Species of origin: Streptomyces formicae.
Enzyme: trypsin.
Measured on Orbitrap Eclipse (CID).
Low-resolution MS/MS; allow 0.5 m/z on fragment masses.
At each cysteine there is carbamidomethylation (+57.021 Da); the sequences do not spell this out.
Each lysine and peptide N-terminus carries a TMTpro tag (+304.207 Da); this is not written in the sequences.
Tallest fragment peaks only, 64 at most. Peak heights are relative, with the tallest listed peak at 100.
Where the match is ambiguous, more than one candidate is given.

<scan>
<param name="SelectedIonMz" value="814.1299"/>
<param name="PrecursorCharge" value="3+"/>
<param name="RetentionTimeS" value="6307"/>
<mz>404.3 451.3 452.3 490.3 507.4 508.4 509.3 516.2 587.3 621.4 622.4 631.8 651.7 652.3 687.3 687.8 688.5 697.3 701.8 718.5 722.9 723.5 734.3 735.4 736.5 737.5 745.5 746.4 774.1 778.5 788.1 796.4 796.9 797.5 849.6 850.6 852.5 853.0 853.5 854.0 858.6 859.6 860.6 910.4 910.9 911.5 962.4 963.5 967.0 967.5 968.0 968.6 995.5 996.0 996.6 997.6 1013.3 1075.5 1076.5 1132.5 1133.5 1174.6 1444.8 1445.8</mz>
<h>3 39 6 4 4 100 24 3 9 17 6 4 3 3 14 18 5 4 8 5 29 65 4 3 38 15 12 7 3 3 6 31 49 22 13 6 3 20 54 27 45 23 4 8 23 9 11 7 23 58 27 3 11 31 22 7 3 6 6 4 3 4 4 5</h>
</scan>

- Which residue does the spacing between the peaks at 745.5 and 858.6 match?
  The match is leucine or isoleucine (L/I): gap 113.1, residue mass 113.1.

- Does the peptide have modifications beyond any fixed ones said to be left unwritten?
  Nope.

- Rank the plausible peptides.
  VQNVLPSMEAAFIDIGK (prob. 99%)

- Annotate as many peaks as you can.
  404.3 (b1+), 451.3 (y1+), 452.3 (y1+ M+1), 490.3 (y2-H2O+), 508.4 (y2+), 509.3 (y2+ M+1), 587.3 (b8++), 621.4 (y3+), 622.4 (y3+ M+1), 687.8 (b10++), 718.5 (y4-H2O+), 722.9 (b11++), 736.5 (y4+), 737.5 (y4+ M+1), 745.5 (b4+), 746.4 (b4+ M+1), 796.9 (b12++), 849.6 (y5+), 850.6 (y5+ M+1), 853.0 (b13++), 858.6 (b5+), 859.6 (b5+ M+1), 910.9 (b14++), 967.5 (b15++), 996.0 (b16++), 996.6 (y6+), 997.6 (y6+ M+1), 1444.8 (b11+)